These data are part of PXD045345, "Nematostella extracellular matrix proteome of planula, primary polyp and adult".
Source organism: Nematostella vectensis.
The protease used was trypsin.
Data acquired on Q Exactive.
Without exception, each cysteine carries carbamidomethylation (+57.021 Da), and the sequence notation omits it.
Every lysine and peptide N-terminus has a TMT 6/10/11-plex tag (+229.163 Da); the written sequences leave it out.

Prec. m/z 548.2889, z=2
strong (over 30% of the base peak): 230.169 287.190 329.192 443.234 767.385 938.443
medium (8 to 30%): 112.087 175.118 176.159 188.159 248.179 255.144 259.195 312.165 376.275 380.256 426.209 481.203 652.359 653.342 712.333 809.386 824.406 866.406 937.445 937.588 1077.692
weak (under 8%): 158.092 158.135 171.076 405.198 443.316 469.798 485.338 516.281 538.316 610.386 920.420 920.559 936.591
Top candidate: GPPGNDGPR
Chance of being right: 99%
PTMs: only the fixed ones | Molecular formula: C43[13C]4H75N14[15N]O15 | Precursor error: -3.6 ppm
Peak identities:
ion	m/z
y1	175.118
y3	329.192
y7	712.333
y8	809.386
y8^2	405.198
b1	287.190
b4	538.316
b5	652.359
b6	767.385
b7	824.406
y1-NH3	158.092
y2-NH3	255.144
y3-NH3	312.165
y4-H2O	426.209
a1	259.195
internal PPGND	481.203
immonium R-NH3	112.087
intact tag	230.169